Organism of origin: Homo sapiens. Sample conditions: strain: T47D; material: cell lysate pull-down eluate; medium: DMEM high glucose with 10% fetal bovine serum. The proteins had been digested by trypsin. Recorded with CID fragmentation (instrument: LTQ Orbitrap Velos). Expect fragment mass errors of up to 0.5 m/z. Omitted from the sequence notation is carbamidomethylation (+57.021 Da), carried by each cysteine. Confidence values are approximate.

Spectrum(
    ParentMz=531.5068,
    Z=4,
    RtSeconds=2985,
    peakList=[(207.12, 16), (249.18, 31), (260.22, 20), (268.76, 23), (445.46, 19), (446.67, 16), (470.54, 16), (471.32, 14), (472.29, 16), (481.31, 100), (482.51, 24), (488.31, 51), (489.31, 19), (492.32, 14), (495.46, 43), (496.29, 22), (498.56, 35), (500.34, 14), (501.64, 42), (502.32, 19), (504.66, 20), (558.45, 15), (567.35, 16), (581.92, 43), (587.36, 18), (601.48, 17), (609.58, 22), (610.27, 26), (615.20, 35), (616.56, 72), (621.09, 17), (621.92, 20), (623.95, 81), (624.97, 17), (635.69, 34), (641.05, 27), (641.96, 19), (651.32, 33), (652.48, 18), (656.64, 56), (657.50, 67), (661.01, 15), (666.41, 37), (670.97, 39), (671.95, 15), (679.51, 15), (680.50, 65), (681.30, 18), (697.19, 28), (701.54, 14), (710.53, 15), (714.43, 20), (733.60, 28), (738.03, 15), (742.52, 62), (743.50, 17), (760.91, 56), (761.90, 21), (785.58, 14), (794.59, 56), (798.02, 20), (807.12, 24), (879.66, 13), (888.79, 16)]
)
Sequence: LYAYEPADTALLLDNM(ox)KK and a calcium ion in place of two protons (+37.947 Da), position not fixed by the fragments, strong
From protein: Anterior gradient protein 2 homolog (AGR2, O95994)
Organism: Homo sapiens
Neutral mass: 2121.998 Da
Ion assignments:
m/z 623.95: b11++
m/z 616.56: y16+++
m/z 680.50: b12++
m/z 742.52: y13++
m/z 794.59: b14++
m/z 581.92: y10++
m/z 495.46: y13+++
m/z 670.97: y17+++
m/z 651.32: y5
m/z 249.18: a2
m/z 807.12: y14++
m/z 268.76: y4++
m/z 652.48: y5 13C
m/z 567.35: b10++
m/z 888.79: y15++